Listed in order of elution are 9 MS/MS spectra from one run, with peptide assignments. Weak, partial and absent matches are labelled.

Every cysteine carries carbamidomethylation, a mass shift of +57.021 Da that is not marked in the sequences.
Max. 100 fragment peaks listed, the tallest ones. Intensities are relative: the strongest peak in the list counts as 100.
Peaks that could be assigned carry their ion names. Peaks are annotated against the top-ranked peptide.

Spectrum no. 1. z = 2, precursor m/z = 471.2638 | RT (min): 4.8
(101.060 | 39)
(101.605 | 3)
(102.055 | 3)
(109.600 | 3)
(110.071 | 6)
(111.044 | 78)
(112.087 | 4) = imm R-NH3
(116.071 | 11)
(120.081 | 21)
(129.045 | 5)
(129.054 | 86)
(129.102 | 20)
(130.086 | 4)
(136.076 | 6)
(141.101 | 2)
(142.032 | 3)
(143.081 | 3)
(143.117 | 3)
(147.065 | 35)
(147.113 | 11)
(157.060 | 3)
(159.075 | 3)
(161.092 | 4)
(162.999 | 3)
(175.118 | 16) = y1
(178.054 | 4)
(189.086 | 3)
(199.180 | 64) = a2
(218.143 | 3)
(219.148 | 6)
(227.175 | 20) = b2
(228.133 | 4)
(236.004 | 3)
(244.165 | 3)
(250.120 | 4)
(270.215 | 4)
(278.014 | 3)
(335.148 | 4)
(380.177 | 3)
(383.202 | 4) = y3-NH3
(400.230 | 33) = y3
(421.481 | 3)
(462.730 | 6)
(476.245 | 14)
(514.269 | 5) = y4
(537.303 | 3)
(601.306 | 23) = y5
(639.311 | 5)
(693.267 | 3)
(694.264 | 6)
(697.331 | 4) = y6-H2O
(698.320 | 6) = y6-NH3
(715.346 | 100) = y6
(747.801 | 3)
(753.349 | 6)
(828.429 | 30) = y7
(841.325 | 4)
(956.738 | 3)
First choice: ILNSNPQR, probable, 95%
Precursor mass error: +4.3 ppm | Matched intensity: 40% | Bond coverage: 6 of 7 | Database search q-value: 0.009

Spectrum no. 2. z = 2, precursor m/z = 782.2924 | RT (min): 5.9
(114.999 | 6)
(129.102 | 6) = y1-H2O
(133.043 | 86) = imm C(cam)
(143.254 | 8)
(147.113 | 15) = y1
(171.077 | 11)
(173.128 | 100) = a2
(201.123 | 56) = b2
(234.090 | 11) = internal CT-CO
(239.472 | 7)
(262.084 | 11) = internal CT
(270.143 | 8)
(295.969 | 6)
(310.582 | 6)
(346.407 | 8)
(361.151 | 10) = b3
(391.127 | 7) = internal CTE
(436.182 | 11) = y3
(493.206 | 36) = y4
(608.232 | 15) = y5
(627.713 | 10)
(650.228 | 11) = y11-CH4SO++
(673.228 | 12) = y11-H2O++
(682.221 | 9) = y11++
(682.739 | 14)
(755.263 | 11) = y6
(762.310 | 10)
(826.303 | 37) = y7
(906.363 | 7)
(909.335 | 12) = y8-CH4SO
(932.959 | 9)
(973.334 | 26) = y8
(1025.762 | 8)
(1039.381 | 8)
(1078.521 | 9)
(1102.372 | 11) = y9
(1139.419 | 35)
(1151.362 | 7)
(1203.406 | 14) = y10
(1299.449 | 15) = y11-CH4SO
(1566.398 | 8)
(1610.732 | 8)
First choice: SICTEM[+15.9949]AM[+15.9949]DGCEK, confident, 99%
Precursor mass error: -1.2 ppm | Matched intensity: 73% | Bond coverage: 10 of 12 | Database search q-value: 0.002

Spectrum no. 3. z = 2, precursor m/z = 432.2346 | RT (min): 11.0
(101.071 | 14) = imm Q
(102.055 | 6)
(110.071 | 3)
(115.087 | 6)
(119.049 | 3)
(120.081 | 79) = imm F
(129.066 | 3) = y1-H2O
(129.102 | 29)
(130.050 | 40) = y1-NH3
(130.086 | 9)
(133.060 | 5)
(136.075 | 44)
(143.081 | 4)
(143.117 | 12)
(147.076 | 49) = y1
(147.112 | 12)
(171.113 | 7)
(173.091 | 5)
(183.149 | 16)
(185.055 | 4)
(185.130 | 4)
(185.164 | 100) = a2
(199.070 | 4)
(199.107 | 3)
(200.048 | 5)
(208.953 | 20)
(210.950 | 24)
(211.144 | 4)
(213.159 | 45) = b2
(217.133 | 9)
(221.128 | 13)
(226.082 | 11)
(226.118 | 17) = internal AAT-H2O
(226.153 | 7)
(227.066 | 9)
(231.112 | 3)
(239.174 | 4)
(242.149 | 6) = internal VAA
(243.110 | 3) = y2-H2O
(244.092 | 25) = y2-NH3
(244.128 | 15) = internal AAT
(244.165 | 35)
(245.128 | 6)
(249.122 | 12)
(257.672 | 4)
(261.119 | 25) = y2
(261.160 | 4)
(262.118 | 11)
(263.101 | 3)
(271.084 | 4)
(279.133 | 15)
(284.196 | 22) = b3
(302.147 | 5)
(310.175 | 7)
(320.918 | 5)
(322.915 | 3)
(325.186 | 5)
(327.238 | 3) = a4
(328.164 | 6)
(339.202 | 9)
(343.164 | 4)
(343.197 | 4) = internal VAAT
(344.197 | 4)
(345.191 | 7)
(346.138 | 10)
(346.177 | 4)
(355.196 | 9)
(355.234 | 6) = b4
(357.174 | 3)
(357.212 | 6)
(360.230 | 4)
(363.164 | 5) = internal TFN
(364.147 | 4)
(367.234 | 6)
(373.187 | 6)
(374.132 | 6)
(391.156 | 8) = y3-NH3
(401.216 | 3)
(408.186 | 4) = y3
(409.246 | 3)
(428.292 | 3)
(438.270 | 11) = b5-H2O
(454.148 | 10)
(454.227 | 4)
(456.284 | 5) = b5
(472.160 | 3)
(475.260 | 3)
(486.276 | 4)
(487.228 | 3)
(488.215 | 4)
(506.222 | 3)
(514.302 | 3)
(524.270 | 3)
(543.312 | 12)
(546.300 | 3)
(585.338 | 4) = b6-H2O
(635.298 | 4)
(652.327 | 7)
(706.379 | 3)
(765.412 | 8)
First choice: LVAATFNQ, likely, 80%

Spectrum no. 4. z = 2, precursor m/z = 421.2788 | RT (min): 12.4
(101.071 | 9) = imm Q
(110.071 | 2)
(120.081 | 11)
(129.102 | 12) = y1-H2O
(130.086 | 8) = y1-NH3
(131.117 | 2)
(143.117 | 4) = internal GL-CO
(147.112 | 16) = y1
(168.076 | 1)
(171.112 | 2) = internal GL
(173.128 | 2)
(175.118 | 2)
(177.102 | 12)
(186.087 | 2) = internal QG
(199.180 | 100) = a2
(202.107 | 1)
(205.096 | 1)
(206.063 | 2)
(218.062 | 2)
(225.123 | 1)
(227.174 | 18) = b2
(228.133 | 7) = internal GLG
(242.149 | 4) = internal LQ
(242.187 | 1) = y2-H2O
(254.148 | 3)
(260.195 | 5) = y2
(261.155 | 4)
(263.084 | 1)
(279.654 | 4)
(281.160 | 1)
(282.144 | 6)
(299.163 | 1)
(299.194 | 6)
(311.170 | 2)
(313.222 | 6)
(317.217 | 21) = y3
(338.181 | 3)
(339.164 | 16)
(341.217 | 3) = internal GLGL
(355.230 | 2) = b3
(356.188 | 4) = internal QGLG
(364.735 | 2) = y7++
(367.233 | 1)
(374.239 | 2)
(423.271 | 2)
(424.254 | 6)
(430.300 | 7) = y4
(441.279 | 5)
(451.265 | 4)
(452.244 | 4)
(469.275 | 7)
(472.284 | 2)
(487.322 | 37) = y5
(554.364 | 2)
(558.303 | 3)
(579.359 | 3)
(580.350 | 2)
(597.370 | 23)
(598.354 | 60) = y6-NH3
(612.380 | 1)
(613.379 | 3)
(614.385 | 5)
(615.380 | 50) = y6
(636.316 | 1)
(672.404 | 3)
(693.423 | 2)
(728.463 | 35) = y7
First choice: LLQGLGLK, confident, 98%
Precursor mass error: -0.3 ppm | Matched intensity: 70% | Bond coverage: 7 of 7 | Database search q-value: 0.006

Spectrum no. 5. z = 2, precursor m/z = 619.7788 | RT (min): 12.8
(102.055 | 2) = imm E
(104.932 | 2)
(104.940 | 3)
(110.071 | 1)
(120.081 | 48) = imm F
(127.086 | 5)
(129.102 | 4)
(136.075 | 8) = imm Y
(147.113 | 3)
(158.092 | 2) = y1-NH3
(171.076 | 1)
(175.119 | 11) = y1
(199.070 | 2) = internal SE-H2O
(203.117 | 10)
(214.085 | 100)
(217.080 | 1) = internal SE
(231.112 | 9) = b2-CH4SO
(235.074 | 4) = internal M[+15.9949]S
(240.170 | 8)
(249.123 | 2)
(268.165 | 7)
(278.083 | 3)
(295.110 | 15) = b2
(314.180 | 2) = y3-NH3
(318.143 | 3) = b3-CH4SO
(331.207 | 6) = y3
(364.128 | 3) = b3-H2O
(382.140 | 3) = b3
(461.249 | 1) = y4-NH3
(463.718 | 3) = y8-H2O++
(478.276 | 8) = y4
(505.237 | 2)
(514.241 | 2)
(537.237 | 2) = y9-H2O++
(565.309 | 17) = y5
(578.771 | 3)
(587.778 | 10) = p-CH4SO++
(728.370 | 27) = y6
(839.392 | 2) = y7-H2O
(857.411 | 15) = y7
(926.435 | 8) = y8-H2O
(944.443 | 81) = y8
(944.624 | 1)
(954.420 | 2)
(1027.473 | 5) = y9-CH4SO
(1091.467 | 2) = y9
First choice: FM[+15.9949]SEYSFGVR, confident, 99%
Precursor mass error: -0.6 ppm | Matched intensity: 65% | Bond coverage: 8 of 9 | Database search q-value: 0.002

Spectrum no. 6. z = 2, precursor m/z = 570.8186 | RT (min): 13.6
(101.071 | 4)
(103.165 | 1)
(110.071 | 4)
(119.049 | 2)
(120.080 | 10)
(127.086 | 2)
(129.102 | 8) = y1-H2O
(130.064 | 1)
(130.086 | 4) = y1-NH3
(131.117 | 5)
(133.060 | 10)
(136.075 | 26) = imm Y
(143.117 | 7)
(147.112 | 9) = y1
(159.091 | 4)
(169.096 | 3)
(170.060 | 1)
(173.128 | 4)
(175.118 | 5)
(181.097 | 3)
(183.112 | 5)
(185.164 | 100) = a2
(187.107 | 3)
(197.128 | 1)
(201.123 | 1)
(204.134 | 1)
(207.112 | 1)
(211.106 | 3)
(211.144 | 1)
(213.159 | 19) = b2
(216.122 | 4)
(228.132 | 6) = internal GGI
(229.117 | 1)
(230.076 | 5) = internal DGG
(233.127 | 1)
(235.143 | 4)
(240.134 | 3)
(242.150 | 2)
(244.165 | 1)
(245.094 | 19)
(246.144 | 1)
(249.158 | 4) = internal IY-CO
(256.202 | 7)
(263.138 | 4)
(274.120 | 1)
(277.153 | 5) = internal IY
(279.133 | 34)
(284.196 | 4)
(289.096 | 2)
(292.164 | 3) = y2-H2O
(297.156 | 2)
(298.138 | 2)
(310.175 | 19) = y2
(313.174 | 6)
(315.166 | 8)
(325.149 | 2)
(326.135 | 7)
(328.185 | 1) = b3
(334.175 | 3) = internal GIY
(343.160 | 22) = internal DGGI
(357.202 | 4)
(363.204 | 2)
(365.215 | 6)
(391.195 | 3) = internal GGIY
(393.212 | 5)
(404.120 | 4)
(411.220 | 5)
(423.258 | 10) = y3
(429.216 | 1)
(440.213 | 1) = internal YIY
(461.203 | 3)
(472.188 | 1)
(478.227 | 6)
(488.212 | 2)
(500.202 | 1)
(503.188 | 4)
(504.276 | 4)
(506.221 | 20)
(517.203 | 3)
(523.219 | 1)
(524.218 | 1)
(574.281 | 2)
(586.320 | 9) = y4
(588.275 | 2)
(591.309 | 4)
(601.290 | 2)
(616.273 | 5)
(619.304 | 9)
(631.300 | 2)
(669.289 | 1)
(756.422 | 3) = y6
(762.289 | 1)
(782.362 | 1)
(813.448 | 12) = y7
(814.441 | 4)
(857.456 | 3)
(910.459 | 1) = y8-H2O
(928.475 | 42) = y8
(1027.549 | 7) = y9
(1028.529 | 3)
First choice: LVDGGIYIYK, confident, 99%
Precursor mass error: -0.0 ppm | Matched intensity: 51% | Bond coverage: 8 of 9 | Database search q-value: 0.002

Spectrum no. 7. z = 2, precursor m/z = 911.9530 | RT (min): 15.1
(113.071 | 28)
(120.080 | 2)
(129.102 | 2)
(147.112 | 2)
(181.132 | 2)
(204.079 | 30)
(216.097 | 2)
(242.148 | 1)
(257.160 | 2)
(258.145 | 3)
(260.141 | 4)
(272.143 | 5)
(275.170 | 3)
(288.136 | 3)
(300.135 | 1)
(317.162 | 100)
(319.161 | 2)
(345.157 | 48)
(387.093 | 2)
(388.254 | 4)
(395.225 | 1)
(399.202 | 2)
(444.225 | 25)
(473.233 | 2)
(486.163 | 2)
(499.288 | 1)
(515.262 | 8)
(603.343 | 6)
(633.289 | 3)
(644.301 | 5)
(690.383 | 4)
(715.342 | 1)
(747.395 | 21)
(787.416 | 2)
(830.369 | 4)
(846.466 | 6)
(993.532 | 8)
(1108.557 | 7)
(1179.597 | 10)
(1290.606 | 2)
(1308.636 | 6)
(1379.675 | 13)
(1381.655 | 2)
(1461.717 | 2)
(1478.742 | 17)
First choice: no confident match

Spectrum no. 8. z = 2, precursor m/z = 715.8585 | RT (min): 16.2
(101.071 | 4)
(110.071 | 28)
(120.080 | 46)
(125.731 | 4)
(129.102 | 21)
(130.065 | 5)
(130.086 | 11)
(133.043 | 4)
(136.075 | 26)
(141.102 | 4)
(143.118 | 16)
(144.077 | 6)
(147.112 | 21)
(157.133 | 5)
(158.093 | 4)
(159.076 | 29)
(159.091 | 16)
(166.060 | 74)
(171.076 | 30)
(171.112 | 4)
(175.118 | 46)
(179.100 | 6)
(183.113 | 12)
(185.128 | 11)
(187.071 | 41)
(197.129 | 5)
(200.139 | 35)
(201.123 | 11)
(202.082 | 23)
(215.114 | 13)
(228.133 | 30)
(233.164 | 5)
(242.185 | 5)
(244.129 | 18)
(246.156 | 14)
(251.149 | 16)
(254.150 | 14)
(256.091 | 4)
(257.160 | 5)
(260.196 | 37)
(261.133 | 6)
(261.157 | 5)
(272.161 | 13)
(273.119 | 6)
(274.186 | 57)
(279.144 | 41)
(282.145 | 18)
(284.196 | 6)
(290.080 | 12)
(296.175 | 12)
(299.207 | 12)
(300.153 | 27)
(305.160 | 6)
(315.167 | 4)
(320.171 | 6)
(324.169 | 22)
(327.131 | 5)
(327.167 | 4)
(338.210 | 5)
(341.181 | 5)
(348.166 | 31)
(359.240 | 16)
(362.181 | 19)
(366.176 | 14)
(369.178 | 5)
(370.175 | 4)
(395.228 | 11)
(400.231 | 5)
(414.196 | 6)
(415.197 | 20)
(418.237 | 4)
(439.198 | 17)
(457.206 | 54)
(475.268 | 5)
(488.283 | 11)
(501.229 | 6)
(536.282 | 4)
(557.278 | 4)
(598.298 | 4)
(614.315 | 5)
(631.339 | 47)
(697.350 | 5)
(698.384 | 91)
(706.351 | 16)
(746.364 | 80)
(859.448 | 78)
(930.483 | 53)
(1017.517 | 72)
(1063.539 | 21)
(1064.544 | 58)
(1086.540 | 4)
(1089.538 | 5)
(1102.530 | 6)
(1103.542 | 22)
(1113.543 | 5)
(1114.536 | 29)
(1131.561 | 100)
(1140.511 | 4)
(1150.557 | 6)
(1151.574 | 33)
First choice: none found

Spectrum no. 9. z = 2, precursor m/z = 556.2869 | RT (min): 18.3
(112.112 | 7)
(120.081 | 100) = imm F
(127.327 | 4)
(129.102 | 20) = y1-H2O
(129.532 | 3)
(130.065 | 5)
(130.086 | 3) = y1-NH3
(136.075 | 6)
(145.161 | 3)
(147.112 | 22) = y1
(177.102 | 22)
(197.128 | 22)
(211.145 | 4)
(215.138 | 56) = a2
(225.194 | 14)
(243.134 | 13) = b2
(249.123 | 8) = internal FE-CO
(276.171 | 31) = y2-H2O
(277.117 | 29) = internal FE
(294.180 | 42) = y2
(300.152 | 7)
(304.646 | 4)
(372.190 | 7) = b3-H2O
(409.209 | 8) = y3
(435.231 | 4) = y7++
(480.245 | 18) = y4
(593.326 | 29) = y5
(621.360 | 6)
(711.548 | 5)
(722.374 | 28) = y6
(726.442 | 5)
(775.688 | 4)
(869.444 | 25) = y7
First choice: ELFELADFK, confident, 99%
Precursor mass error: -0.4 ppm | Matched intensity: 79% | Bond coverage: 7 of 8 | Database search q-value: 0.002

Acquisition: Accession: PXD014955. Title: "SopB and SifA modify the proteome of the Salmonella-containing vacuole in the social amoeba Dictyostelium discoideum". The study's record names Dictyostelium discoideum and Salmonella enterica subsp. enterica serovar Typhimurium str. 14028S. Sample details: fraction: gel slice 7. The protease here was trypsin. The peptide ions were fragmented by HCD; the mass spectrometer was Q Exactive.